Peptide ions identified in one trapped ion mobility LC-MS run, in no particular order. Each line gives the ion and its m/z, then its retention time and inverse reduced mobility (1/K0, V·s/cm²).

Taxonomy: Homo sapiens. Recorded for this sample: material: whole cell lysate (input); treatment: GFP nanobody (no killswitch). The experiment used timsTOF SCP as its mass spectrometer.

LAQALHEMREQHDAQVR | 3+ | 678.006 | 16.8 min | 0.925
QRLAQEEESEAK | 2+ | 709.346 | 11.4 min | 0.988
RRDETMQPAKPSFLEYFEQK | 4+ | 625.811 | 39.9 min | 0.947
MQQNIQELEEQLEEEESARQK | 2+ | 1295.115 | 40.4 min | 1.336
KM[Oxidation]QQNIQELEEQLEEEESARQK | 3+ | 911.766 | 38.7 min | 1.113
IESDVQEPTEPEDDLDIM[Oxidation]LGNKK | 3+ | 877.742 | 41.7 min | 1.070
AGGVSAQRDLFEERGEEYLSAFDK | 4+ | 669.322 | 42.5 min | 0.891
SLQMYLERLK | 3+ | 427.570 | 38.1 min | 0.733
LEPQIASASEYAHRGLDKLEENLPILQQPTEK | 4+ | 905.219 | 50.3 min | 0.995
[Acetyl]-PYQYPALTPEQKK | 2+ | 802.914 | 33.0 min | 1.091
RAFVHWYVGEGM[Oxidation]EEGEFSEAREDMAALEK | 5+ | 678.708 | 41.9 min | 0.936
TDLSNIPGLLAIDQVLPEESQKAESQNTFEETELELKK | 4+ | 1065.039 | 56.6 min | 1.207
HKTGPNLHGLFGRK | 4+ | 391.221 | 18.8 min | 0.707
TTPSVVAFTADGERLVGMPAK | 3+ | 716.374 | 44.8 min | 1.013
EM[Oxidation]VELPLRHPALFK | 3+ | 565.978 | 36.8 min | 0.869
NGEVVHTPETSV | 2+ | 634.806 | 22.0 min | 0.945
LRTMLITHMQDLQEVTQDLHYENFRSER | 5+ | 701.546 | 44.6 min | 0.962
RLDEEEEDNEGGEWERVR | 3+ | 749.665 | 22.4 min | 0.900
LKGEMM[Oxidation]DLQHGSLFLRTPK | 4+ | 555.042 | 37.3 min | 0.830
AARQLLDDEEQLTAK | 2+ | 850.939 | 27.7 min | 1.127
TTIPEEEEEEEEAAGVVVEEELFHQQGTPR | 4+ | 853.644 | 51.9 min | 1.024
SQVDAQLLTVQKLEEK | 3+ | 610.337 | 36.2 min | 0.911
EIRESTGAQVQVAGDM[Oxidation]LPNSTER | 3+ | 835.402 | 26.2 min | 0.945
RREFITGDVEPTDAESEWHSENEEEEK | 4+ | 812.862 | 29.3 min | 1.034
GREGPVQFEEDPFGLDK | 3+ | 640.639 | 40.2 min | 0.828
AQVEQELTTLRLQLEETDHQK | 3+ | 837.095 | 42.6 min | 1.028
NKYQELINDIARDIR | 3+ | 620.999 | 46.6 min | 0.892